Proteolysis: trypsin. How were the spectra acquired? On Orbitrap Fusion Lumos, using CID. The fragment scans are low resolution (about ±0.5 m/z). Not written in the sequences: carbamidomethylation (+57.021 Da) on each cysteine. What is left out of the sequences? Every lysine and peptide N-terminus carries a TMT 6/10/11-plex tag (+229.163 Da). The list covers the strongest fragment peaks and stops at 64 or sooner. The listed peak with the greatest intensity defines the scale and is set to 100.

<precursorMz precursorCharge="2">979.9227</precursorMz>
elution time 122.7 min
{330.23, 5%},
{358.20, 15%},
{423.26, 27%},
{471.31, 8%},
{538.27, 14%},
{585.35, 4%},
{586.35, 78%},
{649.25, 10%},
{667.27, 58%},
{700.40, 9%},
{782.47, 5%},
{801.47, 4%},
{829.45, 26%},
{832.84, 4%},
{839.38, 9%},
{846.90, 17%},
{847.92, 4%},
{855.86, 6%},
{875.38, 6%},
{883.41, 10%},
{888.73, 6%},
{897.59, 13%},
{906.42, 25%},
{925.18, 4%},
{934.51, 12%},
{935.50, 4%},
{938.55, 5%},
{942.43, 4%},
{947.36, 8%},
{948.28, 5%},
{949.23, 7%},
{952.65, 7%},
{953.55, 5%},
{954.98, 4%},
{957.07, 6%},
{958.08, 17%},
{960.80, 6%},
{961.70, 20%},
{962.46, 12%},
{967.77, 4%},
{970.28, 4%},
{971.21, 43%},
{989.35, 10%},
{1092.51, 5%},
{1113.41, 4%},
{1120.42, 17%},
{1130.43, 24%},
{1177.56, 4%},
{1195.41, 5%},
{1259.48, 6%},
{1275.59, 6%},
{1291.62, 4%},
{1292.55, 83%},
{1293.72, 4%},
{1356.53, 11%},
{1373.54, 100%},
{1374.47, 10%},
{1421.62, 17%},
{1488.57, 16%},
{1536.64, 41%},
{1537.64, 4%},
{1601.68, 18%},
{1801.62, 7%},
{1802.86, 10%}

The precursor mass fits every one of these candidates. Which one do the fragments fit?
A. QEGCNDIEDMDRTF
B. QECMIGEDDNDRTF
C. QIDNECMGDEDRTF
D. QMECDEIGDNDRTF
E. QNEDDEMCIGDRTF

The peptide is QIDNECMGDEDRTF (C).

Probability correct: 99%
Labelled peaks: 423.26 = y3; 538.27 = y4; 667.27 = y5; 782.47 = y6; 839.38 = y7; 970.28 = y8; 1130.43 = y9; 1259.48 = y10; 1373.54 = y11; 1488.57 = y12; 1601.68 = y13; 358.20 = b1; 471.31 = b2; 586.35 = b3; 700.40 = b4; 829.45 = b5; 989.35 = b6; 1120.42 = b7; 1177.56 = b8; 1292.55 = b9; 1421.62 = b10; 1536.64 = b11; 846.90 = b12 2+; 897.59 = b13 2+; 649.25 = y5-H2O; 1113.41 = y9-NH3; 1356.53 = y11-NH3; 1275.59 = b9-NH3; 330.23 = a1; 1092.51 = a7; 971.21 = precursor-H2O 2+; 1293.72 = b9 isotope; 1374.47 = y11 isotope; 1537.64 = b11 isotope